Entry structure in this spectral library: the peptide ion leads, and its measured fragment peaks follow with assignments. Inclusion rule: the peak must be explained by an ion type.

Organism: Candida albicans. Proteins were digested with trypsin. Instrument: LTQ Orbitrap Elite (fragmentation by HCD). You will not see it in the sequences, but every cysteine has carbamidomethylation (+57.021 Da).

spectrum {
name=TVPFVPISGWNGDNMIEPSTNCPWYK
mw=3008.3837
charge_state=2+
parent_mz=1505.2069
M/Z,Relative,annotation
120.0815,4.3,imm(F)
159.0923,5.2,imm(W)
173.1293,9.1,a2+
183.1502,6.8,internal PI-CO
201.1247,7.9,b2+
211.1453,4.1,internal PI
217.1348,45.1,internal PF-CO
245.1299,100.0,internal PF
256.1458,4.6,internal PW-CO
280.1678,4.3,b3-H2O+
284.1410,6.9,internal PW
298.1778,11.3,b3+
310.1780,7.8,y2+
344.1990,51.2,internal VPF
355.1986,3.4,internal PISG
427.2361,15.2,b4-H2O+
441.2527,4.5,internal PFVP
445.2469,13.0,b4+
496.2598,3.1,y3+
516.3231,4.3,a5+
526.3024,10.3,b5-H2O+
541.2780,4.1,internal PISGW
544.3193,4.8,b5+
554.3370,5.4,internal PFVPI
560.2158,4.7,internal PSTNC
593.3123,29.1,y4+
641.3678,3.1,b6+
655.3210,6.1,internal PISGWN
753.3433,7.4,y5+
867.3869,6.1,y6+
968.4278,5.8,y7+
1135.4851,5.4,y9-NH3+
1152.5209,69.7,y9+
1263.5483,6.1,y10-H2O+
1281.5642,21.4,y10+
1394.6431,6.1,y11+
1525.7029,3.5,y12+
1639.7365,5.8,y13+
1811.7832,4.9,y15+
1925.8218,4.3,y16+
2255.9639,4.3,y19+
}
Confidence: confident

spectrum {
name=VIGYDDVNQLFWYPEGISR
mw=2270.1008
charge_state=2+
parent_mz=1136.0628
M/Z,Relative,annotation
120.0814,3.9,imm(F)
136.0764,15.9,imm(Y)
175.1198,12.2,y1+
185.1658,27.8,a2+
193.0984,6.8,internal GY-CO
213.1611,15.7,b2+
221.0932,5.3,internal GY
243.1104,7.6,internal NQ
245.1259,4.3,y2-NH3+
262.1522,13.2,y2+
270.1824,13.2,b3+
284.1274,4.7,internal PEG
330.1308,3.3,internal DDV
336.1208,4.3,internal GYD
342.1798,3.1,internal VNQ
356.1942,4.3,internal NQL
394.1261,4.3,internal YDD
397.2102,4.1,internal PEGI
432.2592,25.6,y4+
449.2069,6.5,internal IGYD
451.1484,9.8,internal GYDD
503.2639,3.0,internal NQLF
561.3057,4.1,y5+
641.3309,8.6,y6-NH3+
645.2867,5.5,b6-H2O+
658.3555,100.0,y6+
663.3005,6.2,b6+
762.3735,3.5,b7+
804.3954,4.0,y7-NH3+
821.4194,52.7,y7+
987.4492,3.1,b9-NH3+
1004.4725,5.8,b9+
1007.4994,42.3,y8+
1117.5609,3.3,b10+
1154.5698,49.2,y9+
1267.6520,21.9,y10+
1395.7130,11.2,y11+
1492.7266,3.3,y12-NH3+
1509.7578,24.8,y12+
1723.8578,4.1,y14+
1724.8514,5.1,y14+ 13C
1838.8820,6.9,y15+
}
Confidence: confident